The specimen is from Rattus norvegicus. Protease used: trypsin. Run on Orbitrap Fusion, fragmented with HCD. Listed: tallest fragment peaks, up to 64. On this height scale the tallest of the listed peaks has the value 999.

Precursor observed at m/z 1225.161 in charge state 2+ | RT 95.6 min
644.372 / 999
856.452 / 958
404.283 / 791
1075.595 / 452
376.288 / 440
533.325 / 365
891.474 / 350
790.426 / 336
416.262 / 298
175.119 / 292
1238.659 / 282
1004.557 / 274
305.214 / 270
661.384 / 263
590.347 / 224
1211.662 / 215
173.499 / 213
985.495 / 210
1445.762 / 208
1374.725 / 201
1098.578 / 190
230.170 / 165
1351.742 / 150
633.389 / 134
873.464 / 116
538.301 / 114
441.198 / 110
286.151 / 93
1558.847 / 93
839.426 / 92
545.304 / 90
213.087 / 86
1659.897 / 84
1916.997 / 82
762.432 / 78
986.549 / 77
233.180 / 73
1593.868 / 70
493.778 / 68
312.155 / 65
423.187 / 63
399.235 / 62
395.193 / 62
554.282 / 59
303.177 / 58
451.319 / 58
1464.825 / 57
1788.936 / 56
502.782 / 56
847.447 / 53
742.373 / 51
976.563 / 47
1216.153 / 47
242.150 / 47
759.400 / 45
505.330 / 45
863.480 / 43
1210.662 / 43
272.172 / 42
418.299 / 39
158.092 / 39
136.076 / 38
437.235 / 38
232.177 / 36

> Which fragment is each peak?
y1 +R = 175.119; y2 +Q = 303.177; y3 +L = 416.262; y4 +E = 545.304; y5 +V = 644.372; y6 +D = 759.400; y7 +P = 856.452; y8 +E = 985.495; y9 +I = 1098.578; y10 +L = 1211.662; y11 +Y = 1374.725; y12 +A = 1445.762; y13 +L = 1558.847; y14 +T = 1659.897; y15 +E = 1788.936; y17 +GA = 1916.997; b1 +[TMTpro]-V = 404.283; b2 +E = 533.325; b3 +G = 590.347; b4 +A = 661.384; b5 +E = 790.426; b6 +T = 891.474; b7 +L = 1004.557; b8 +A = 1075.595; b9 +Y = 1238.659; b10 +L = 1351.742; b11 +I = 1464.825; b12 +E = 1593.868; y1-NH3 = 158.092; y2-NH3 = 286.151; y3-NH3 = 399.235; y6-NH3 = 742.373; y7-NH3 = 839.426; b6-H2O = 873.464; b7-H2O = 986.549; a1 = 376.288; a2 = 505.330; a4 = 633.389; a5 = 762.432; a6 = 863.480; a7 = 976.563; a9 = 1210.662; prec-H2O^2 = 1216.153; int PD = 213.087; int LQ = 242.150; int PDV = 312.155; int EPDV = 441.198; int PDVEL = 554.282; imm. Y = 136.076; intact tag = 305.214

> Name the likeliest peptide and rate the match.
[TMTpro]-VEGAETLAYLIEPDVELQR, 99%

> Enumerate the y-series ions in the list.
y1, y2, y3, y4, y5, y6, y7, y8, y9, y10, y11, y12, y13, y14, y15 and y17.

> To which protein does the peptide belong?
Armadillo repeat-containing protein 8 (Armc8, F1M943), residues 298 to 316 (shared; other genes: 1).

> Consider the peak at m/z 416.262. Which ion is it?
What appears at m/z 416.262 is y3, namely the last 3 residues (LQR), charge 1+.